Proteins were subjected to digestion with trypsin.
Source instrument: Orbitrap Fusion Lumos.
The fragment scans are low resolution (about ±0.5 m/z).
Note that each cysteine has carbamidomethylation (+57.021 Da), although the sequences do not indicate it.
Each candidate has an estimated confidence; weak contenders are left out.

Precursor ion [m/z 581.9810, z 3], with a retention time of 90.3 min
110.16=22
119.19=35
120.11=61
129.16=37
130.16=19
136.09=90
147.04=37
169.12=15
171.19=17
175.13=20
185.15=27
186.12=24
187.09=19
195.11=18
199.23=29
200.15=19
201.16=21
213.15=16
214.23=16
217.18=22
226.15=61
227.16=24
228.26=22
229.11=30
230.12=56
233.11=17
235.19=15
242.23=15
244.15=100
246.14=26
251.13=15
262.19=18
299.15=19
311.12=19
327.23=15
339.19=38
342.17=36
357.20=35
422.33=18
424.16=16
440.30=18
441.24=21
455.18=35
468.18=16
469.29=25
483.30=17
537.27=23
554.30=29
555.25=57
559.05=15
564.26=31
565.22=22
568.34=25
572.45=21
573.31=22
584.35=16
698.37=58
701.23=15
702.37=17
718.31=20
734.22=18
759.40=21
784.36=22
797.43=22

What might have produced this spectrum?
TQPQLTDYVNNLLPK (99%)

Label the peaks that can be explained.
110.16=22 none
119.19=35 none
120.11=61 none
129.16=37 y1-18
130.16=19 none
136.09=90 immonium Y
147.04=37 y1
169.12=15 none
171.19=17 none
175.13=20 none
185.15=27 none
186.12=24 none
187.09=19 none
195.11=18 none
199.23=29 none
200.15=19 none
201.16=21 none
213.15=16 none
214.23=16 none
217.18=22 none
226.15=61 y2-18
227.16=24 none
228.26=22 none
229.11=30 none
230.12=56 b2
233.11=17 none
235.19=15 none
242.23=15 none
244.15=100 y2
246.14=26 none
251.13=15 none
262.19=18 none
299.15=19 a3
311.12=19 none
327.23=15 none
339.19=38 y3-18
342.17=36 none
357.20=35 y3
422.33=18 none
424.16=16 none
440.30=18 none
441.24=21 none
455.18=35 b4
468.18=16 none
469.29=25 none
483.30=17 none
537.27=23 none
554.30=29 none
555.25=57 none
559.05=15 none
564.26=31 none
565.22=22 none
568.34=25 b5
572.45=21 none
573.31=22 none
584.35=16 y5
698.37=58 y6
701.23=15 none
702.37=17 none
718.31=20 none
734.22=18 none
759.40=21 none
784.36=22 b7
797.43=22 y7

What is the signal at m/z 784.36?
The peak at m/z 784.36 is the ion b7, which here means the first 7 residues (TQPQLTD), charge 1+.

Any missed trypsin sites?
Count: 0.

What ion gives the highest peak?
At m/z 244.15 the ion is y2, which denotes the last 2 residues (PK), charge 1+.

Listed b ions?
b2, b4, b5 and b7.